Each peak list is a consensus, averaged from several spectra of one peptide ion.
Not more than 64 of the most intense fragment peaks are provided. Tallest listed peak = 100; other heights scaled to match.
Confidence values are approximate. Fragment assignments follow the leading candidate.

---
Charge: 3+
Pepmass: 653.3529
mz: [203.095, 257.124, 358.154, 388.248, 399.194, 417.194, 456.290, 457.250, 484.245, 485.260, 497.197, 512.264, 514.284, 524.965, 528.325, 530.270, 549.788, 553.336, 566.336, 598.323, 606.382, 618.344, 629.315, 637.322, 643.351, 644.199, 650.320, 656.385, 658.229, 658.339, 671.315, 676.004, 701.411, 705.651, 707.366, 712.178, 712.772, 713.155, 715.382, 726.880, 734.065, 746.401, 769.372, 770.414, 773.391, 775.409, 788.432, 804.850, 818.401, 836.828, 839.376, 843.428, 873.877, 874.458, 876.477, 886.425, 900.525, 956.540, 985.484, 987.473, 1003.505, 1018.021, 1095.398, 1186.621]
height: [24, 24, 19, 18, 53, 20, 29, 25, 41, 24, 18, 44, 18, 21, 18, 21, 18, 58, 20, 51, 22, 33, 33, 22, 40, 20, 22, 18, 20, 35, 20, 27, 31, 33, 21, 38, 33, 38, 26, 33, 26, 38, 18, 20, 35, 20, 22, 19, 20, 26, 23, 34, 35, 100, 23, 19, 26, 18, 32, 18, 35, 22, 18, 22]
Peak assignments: 388.248 y4, 399.194 b4-H2O, 417.194 b4, 485.260 internal-ELLE, 512.264 b5-H2O, 530.270 b5, 549.788 y10-NH3++, 618.344 y6, 643.351 b6, 658.339 y12++, 746.401 y7, 843.428 b8, 874.458 y8, 956.540 b9, 985.484 y9-NH3, 1186.621 y11
Sequence: SVTELLEALQQQTEAVAK, 99%
PTMs: none
Monoisotopic mass: 1957.0368 Da
Intensity explained: 31%
Cleavages seen: 10 of 17
Residues the ladder does not order: S1-E4, T13-E14, A15-K18

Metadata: Sampled organism(s): Zea mays. The technique used to fragment the peptides was CID.